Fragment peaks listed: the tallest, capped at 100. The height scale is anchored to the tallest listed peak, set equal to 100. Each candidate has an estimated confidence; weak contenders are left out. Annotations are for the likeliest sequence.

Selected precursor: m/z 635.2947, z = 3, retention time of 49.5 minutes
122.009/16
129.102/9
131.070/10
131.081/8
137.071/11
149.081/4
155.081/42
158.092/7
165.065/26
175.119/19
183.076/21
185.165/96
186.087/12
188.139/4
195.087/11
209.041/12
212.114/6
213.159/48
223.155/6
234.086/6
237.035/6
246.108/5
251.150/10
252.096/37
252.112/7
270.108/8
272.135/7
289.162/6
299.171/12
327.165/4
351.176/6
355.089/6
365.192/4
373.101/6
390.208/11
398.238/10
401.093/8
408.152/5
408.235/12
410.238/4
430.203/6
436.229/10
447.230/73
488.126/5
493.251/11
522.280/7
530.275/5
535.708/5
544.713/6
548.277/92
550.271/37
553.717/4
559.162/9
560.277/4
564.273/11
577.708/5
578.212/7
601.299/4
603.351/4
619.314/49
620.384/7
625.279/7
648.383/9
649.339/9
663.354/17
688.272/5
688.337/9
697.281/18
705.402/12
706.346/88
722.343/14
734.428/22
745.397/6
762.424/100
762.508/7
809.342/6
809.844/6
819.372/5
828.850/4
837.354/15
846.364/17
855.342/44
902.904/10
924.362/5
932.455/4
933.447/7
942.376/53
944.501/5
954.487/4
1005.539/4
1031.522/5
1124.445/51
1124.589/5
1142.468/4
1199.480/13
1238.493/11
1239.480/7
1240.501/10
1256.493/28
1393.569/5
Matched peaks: 158.092: y(1)-NH3; 175.119: y(1); 185.165: a(2); 186.087: int. GQ; 195.087: int. HG; 209.041: int. SC[Methylthio]-CO; 213.159: b(2); 223.155: int. LH-CO; 237.035: int. SC[Methylthio]; 251.150: int. LH; 272.135: y(2)-NH3; 289.162: y(2); 299.171: int. LGQ; 365.192: int. LHGG; 390.208: y(3); 398.238: b(4); 430.203: y(4)-NH3; 436.229: int. GQLH; 447.230: y(4); 548.277: y(5); 601.299: y(6)-H2O; 619.314: y(6); 620.384: a(6); 648.383: b(6); 688.272: y(14)-H2O^2+; 688.337: y(7)-H2O; 697.281: y(14)^2+; 705.402: b(7); 706.346: y(7); 734.428: a(8); 745.397: b(8)-NH3; 762.424: b(8); 809.342: y(16)-NH3^2+; 809.844: y(16)-NH3^2+ 13C; 837.354: y(17)-H2O^2+; 846.364: y(17)^2+; 855.342: y(8); 902.904: y(18)^2+; 924.362: y(9)-H2O; 942.376: y(9); 944.501: b(10)-H2O; 1031.522: b(11)-H2O; 1124.445: y(11)-H2O; 1199.480: y(12); 1238.493: y(13)-H2O; 1239.480: y(13)-NH3; 1256.493: y(13)
Candidate: VLGQLHGGP[Oxidation]SSC[Methylthio]SATGTNR 0.75 / something else 0.25
Measured neutral mass: 1902.862 Da

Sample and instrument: In terms of species, the sample is from Marchantia polymorpha. Protease for the digest: trypsin. Spectra from Orbitrap Exploris 480, fragmentation method HCD.